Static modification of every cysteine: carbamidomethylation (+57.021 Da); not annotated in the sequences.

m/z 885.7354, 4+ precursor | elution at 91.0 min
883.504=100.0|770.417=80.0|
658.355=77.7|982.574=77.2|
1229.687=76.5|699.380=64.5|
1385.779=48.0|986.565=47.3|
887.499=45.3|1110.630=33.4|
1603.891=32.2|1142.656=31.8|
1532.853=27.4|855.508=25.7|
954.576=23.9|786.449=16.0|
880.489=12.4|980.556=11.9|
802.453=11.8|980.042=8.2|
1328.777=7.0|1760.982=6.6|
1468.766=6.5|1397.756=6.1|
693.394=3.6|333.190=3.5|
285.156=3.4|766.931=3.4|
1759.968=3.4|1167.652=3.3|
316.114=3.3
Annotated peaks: y3 333.190, y6 658.355, y7 786.449, y8 887.499, y9 986.565, y11 1142.656, y12 1229.687, y14 1385.779, y14 2+ 693.394, y15 1532.853, y15 2+ 766.931, y16 1603.891, y16 2+ 802.453, y18 1759.968, y18 2+ 880.489, y20 2+ 980.042, b7 699.380, b8 770.417, b9 883.504, b10 982.574, b11 1110.630, b12 1167.652, b14 1397.756, b15 1468.766, a9 855.508, a10 954.576, internal VQG 285.156, y18 13C 1760.982
Interpretation: RITGVGDAIVQGTEALAQGVAFGVSGVVTKPVESAR
Chance of being right: 99%
Monoisotopic mass: 3538.9107 Da; Matched intensity: 98%; Bond coverage: 20 of 35; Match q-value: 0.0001; Residues whose order the peaks leave open: R1-D7, T13-E14, A17-Q18, G19-V20, G23-V24, G26-V27, P31-E33, S34-R36

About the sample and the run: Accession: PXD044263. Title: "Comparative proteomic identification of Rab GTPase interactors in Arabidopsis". Taxonomy: Arabidopsis thaliana. Liquid-grown seedling roots treated with NAA; DTSSP crosslinking, microsome solubilisation in CHAPS, anti-GFP magnetic bead co-IP; short SDS-PAGE, in-gel trypsin digestion; C18 nanoLC 60 min gradient, Q Exactive HF, top-12 HCD. Experimental condition: strain: Col-0; material: roots; treatment: naphthyl acetic acid; dose: 5 µM; time: 3 days after treatment (17 days growth); medium: 0.3x Murashige and Skoog, 1% sucrose, liquid; extract: anti-GFP co-immunoprecipitation of crosslinked microsomes. Proteins were proteolysed with trypsin.